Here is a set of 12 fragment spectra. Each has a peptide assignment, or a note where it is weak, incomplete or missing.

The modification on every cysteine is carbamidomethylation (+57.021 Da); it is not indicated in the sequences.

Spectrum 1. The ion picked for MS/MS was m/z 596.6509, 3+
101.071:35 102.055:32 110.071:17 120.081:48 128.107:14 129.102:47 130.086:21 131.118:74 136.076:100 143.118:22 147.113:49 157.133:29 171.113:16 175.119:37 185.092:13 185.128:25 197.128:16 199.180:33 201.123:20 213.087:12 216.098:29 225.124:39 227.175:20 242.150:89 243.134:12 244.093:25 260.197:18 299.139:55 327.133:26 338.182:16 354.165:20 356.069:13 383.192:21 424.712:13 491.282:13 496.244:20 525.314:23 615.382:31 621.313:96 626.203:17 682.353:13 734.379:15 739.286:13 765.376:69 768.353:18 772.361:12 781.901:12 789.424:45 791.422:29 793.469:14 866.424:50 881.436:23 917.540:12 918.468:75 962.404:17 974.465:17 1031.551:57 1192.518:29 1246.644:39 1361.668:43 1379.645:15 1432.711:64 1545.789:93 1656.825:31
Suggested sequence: LQLADSQLETYHQIK selected as M+1
How sure: very high
Modifications: none
Monoisotopic mass: 1785.9261 Da
Intensity explained: 44%
Bonds covered: 10 of 14
Order taken from the database: L1-Q2, S6-Q7, T10-Y11, H12-Q13
Matched peaks: 136.076 imm Y; 1545.789 y13; 242.150 b2; 918.468 y7; 1432.711 y12; 1031.551 y8; 147.113 y1; 129.102 y1-H2O; 789.424 y6; 1361.668 y11; 225.124 b2-NH3; 1246.644 y10; 101.071 imm Q; 102.055 imm E; 1656.825 y14-NH3; 525.314 y4; 130.086 y1-NH3; 260.197 y2; 110.071 imm H

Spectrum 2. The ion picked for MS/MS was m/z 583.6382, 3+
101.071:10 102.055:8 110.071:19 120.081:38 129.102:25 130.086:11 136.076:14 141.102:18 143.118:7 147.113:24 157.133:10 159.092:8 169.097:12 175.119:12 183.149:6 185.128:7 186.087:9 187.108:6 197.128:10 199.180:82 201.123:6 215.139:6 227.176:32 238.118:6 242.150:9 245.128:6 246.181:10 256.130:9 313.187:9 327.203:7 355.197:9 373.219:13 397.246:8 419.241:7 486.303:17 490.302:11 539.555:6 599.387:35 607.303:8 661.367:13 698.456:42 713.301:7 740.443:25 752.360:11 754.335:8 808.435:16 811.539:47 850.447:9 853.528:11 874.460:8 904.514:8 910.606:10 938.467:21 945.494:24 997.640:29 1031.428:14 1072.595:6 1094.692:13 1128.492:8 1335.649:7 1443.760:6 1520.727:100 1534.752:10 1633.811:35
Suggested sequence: LLGQENFHFGNPFVK selected as M+2
How sure: very high
Modifications: none
Monoisotopic mass: 1745.8889 Da
Intensity explained: 48%
Bonds covered: 10 of 14
Order taken from the database: G3-Q4, E5-F7, G10-N11
Matched peaks: 1520.727 y13; 199.180 a2; 120.081 imm F; 1633.811 y14; 227.176 b2; 129.102 y1-H2O; 945.494 y8; 147.113 y1; 110.071 imm H; 808.435 y7; 661.367 y6; 130.086 y1-NH3; 490.302 y4; 752.360 y13-NH3++; 246.181 y2; 101.071 imm Q; 197.128 y3++; 186.087 internal-GQ; 102.055 imm E; 1335.649 y11; 245.128 internal-PF

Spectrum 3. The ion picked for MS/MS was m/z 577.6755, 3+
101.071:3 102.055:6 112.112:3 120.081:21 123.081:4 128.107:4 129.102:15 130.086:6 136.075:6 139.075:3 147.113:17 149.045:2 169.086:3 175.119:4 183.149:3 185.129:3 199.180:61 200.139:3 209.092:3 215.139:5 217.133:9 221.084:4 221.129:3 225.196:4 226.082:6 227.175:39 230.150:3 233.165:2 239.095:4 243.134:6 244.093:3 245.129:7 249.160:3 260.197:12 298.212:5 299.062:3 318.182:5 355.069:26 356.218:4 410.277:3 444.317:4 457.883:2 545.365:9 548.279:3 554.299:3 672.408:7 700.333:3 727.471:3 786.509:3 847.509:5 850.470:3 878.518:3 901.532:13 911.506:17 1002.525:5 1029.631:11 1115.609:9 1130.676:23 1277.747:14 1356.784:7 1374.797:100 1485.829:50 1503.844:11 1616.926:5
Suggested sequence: LLEPFTKDQLTALIK selected as M+1
How sure: very high
Modifications: none
Monoisotopic mass: 1729.0026 Da
Intensity explained: 74%
Bonds covered: 12 of 14
Order taken from the database: Q9-L10, A12-L13
Matched peaks: 1374.797 y12; 199.180 a2; 1485.829 y13-H2O; 227.175 b2; 1130.676 y10; 120.081 imm F; 147.113 y1; 129.102 y1-H2O; 1277.747 y11; 901.532 y8; 260.197 y2; 1503.844 y13; 1029.631 y9; 217.133 internal-PF-CO; 545.365 y5; 1356.784 y12-H2O; 245.129 internal-PF; 102.055 imm E; 130.086 y1-NH3; 243.134 internal-LE; 1616.926 y14; 298.212 internal-ALI; 215.139 internal-LT; 356.218 b3; 444.317 y4; 185.129 internal-AL; 786.509 y7; 244.093 internal-DQ; 101.071 imm Q; 230.150 internal-TK

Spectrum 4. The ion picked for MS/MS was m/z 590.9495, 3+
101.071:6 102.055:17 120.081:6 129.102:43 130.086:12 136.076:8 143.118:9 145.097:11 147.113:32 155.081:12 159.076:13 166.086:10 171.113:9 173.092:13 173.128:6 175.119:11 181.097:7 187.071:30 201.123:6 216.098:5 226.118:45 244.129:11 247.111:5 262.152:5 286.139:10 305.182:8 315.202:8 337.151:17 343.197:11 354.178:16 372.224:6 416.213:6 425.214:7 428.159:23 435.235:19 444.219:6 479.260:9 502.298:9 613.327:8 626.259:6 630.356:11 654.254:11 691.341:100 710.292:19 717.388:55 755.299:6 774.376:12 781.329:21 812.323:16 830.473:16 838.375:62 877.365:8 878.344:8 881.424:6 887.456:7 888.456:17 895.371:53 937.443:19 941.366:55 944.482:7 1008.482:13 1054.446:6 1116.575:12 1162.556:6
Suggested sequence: HE(+14.02)M(+15.99)PETGELSQQNIK
How sure: high
Modifications: methylation on E2 and oxidation on M3
Monoisotopic mass: 1769.8254 Da
Intensity explained: 32%
Bonds covered: 9 of 14
Order taken from the database: H1-M3, P4-E5, Q12-I14
Matched peaks: 717.388 y6; 941.366 b8; 129.102 y1-H2O; 147.113 y1; 428.159 b3; 102.055 imm E; 830.473 y7; 812.323 b7; 130.086 y1-NH3; 654.254 b5; 630.356 y5; 502.298 y4; 613.327 y5-NH3; 877.365 b8-CH4SO; 101.071 imm Q; 1054.446 b9; 755.299 b6; 626.259 a5

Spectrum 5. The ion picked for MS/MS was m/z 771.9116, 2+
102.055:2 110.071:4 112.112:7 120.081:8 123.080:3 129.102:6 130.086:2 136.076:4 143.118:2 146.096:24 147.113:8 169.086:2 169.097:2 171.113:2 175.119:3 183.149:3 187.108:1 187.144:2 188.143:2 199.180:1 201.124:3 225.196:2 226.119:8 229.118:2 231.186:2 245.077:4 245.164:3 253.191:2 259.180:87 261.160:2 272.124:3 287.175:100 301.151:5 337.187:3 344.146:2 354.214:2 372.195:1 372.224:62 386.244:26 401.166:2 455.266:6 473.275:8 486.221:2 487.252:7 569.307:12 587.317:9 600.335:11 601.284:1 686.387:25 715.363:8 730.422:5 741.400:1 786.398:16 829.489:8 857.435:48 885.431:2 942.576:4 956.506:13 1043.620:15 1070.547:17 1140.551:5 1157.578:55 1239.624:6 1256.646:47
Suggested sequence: (+26.02)-IFVSNVAADLDPQK
How sure: high
Modifications: an acetaldehyde adduct on the N-terminus
Monoisotopic mass: 1541.8090 Da
Intensity explained: 85%
Bonds covered: 11 of 13
Protein match: UBP1-associated protein 2B-like (LOC104223859, A0A1U7W8Y9)
Order taken from the database: I1-F2, P12-Q13
Matched peaks: 287.175 b2; 259.180 a2; 372.224 y3; 1157.578 y11; 857.435 y8; 1256.646 y12; 386.244 b3; 686.387 b6; 1070.547 y10; 786.398 y7; 956.506 y9; 569.307 b5-H2O; 600.335 y5; 587.317 b5; 715.363 y6; 226.119 internal-PQ; 120.081 imm F; 473.275 b4; 147.113 y1; 487.252 y4; 112.112 a1; 455.266 b4-H2O; 1239.624 y12-NH3; 129.102 y1-H2O; 1140.551 y11-NH3; 301.151 internal-VSN; 201.124 internal-DL-CO; 143.118 internal-VA-CO; 344.146 internal-DLD; 130.086 y1-NH3; 229.118 internal-DL; 171.113 internal-VA; 354.214 y3-H2O; 169.097 internal-VS-H2O; 187.108 internal-VS

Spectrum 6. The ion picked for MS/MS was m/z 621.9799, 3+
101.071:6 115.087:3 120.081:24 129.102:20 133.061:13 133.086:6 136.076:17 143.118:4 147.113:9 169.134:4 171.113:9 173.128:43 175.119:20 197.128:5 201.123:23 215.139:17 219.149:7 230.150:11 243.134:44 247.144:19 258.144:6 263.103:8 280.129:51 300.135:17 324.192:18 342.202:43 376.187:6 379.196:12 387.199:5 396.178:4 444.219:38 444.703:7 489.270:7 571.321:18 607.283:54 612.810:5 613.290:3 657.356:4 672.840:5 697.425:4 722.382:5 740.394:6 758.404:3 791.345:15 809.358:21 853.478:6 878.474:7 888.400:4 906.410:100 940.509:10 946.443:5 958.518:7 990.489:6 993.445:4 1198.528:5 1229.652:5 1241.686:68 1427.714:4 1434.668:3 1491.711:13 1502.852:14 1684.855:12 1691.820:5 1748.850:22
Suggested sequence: IGSLM(+15.99)DVQTSKDPEGLR selected as M+2
How sure: low
Matched peaks: 1748.850 y16; 175.119 y1; 571.321 y5; 1491.711 y13; 1684.855 y16-CH4SO; 230.150 a3; 171.113 b2; 101.071 imm Q; 258.144 b3; 1691.820 y15; 1229.652 y11; 672.840 y12++; 1427.714 y13-CH4SO; 143.118 a2

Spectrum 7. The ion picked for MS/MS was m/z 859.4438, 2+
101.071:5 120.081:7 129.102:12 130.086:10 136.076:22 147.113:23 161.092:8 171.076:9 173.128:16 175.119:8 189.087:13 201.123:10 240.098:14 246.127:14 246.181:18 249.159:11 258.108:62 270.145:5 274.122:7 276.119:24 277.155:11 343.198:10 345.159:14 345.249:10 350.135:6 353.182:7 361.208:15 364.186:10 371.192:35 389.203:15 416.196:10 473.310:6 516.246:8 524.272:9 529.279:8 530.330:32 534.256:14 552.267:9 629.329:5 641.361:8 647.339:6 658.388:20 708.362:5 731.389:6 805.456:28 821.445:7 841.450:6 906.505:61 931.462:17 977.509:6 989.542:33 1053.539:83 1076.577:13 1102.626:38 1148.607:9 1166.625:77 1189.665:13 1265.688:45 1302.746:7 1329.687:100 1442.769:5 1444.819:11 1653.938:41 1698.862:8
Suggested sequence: TSSIYLM(+15.99)TFQGQVVK
How sure: moderate
Matched peaks: 1329.687 y11; 1053.539 y9; 1166.625 y10; 258.108 b3-H2O; 906.505 y8; 1265.688 y11-CH4SO; 1102.626 y10-CH4SO; 371.192 b4-H2O; 989.542 y9-CH4SO; 530.330 y5; 805.456 y7; 276.119 b3; 147.113 y1; 136.076 imm Y; 658.388 y6; 246.181 y2; 173.128 internal-SI-CO; 361.208 a4; 389.203 b4; 534.256 b5-H2O; 189.087 b2; 129.102 y1-H2O; 249.159 internal-IY-CO; 277.155 internal-IY; 201.123 internal-SI; 364.186 internal-SIY; 345.249 y3; 130.086 y1-NH3; 1148.607 y10-H2O; 171.076 b2-H2O; 524.272 a5; 552.267 b5; 161.092 a2; 641.361 y6-NH3; 120.081 imm F; 647.339 b6-H2O; 473.310 y4; 101.071 imm Q; 1442.769 y12

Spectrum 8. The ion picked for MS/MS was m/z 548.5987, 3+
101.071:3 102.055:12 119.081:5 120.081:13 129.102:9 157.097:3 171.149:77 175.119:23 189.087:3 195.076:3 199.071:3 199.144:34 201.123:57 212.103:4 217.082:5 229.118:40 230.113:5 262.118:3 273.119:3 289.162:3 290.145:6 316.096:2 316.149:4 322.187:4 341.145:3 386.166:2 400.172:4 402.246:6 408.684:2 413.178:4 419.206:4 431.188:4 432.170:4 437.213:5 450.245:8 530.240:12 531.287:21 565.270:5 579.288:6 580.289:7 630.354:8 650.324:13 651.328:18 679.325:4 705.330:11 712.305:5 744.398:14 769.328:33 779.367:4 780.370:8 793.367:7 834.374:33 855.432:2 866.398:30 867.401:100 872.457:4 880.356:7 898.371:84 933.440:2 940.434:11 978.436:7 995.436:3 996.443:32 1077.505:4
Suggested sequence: TQSNPNEQNVELNR selected as M+1
How sure: high
Modifications: none
Monoisotopic mass: 1641.7707 Da
Intensity explained: 13%
Bonds covered: 9 of 13
Protein match: Photosystem II reaction center protein L (psbL, P60145)
Order taken from the database: T1-Q2, S3-N4, P5-E7
Matched peaks: 175.119 y1; 531.287 y4; 744.398 y6; 102.055 imm E; 630.354 y5; 402.246 y3; 230.113 b2; 212.103 b2-H2O; 872.457 y7; 413.178 b4-H2O; 431.188 b4; 101.071 imm Q; 289.162 y2; 855.432 y7-NH3

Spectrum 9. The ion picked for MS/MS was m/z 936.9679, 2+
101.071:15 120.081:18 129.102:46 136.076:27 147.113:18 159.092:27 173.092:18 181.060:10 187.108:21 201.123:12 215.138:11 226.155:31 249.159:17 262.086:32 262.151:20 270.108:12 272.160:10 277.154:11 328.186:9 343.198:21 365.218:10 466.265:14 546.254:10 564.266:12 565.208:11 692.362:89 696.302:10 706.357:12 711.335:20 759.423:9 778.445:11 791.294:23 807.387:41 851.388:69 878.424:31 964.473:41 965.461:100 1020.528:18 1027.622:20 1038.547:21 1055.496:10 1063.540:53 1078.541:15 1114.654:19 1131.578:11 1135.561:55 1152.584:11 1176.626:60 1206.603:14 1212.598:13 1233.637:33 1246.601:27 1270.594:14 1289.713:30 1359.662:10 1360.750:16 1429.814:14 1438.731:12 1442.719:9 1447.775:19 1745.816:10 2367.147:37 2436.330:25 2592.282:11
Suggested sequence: NM(+15.99)YSAILVLPETFDSR selected as M+1
How sure: very high
Modifications: oxidation on M2
Monoisotopic mass: 1870.9135 Da
Intensity explained: 28%
Bonds covered: 9 of 15
Order taken from the database: N1-M2, P10-D14, S15-R16
Matched peaks: 851.388 y7; 1176.626 y10; 1063.540 y9; 964.473 y8; 262.086 b2; 1289.713 y11; 136.076 imm Y; 262.151 y2; 1447.775 y13; 120.081 imm F; 1360.750 y12; 565.208 b5-H2O; 696.302 b6; 272.160 internal-SAI

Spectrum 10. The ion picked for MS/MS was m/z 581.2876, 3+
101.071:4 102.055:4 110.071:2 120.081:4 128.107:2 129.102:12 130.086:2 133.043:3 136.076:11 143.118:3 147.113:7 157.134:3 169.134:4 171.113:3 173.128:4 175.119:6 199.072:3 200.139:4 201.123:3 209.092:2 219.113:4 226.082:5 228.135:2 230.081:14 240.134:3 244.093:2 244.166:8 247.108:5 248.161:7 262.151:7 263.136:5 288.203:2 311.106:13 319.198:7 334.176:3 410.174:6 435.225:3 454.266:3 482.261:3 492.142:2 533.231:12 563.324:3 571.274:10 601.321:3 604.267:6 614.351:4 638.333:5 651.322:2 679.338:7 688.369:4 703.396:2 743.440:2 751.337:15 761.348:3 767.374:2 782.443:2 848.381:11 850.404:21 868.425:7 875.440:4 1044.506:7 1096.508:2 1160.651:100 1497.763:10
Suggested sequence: ENPVKEPVSCEDIPK selected as M+1
How sure: very high
Modifications: only the fixed ones
Monoisotopic mass: 1739.8400 Da
Intensity explained: 20%
Bonds covered: 8 of 14
Order taken from the database: E1-N2, P3-V4, K5-E6, P7-V8, E11-I13
Matched peaks: 129.102 y1-H2O; 848.381 y7; 1497.763 y13; 244.166 y2; 679.338 b6-H2O; 147.113 y1; 1044.506 y9; 226.082 b2-H2O; 102.055 a1; 454.266 y4-H2O; 601.321 y5; 761.348 y6; 133.043 imm C(cam); 244.093 b2; 651.322 y11++; 130.086 y1-NH3

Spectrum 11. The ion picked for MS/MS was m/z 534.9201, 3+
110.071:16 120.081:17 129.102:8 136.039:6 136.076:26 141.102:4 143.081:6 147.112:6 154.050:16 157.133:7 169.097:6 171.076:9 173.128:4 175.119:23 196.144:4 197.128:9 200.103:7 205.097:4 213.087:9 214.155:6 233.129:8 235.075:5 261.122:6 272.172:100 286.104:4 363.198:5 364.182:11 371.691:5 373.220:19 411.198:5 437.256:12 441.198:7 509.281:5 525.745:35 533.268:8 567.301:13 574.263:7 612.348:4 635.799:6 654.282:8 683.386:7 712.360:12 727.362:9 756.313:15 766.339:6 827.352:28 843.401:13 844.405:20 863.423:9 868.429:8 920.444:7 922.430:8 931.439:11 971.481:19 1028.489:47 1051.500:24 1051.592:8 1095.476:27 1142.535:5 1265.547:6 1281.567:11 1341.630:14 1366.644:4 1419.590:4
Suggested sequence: YPAGANPSGGYGHPTR selected as M+1
How sure: very high
Modifications: none
Monoisotopic mass: 1600.7383 Da
Intensity explained: 32%
Bonds covered: 9 of 15
Order taken from the database: Y1-P2, G4-A5, G9-Y11, G12-H13, P14-T15
Matched peaks: 1028.489 y10; 136.076 imm Y; 175.119 y1; 844.405 y8; 373.220 y3; 110.071 imm H; 1341.630 y14; 567.301 y5; 712.360 y6-H2O; 931.439 y9; 233.129 a2; 654.282 b7-NH3; 574.263 b6; 200.103 internal-AGA; 635.799 y13++; 261.122 b2; 411.198 internal-PAGAN; 1142.535 y11

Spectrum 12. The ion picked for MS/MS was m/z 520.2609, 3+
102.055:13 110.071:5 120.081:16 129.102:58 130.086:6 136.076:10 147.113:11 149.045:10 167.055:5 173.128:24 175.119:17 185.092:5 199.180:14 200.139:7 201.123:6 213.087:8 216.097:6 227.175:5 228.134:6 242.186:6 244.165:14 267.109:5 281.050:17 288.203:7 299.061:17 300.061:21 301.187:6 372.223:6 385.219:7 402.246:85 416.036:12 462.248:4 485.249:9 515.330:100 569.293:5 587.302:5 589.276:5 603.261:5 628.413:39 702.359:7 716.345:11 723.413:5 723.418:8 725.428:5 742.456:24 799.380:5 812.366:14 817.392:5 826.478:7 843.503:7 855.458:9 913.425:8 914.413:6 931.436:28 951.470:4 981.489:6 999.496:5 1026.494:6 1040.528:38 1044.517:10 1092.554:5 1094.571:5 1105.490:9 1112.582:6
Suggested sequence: TVEHFN(+0.98)GDSLLTPK
How sure: low
Matched peaks: 129.102 y1-H2O; 173.128 a2; 120.081 imm F; 244.165 y2; 102.055 imm E; 147.113 y1; 201.123 b2; 130.086 y1-NH3; 1092.554 y10; 110.071 imm H

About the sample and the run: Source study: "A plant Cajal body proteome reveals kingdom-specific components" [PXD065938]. Source species: Nicotiana benthamiana. Proteolytic enzyme: trypsin. The peak lists were processed by MaxQuant, which moves fragments of known charge to their 1+ m/z.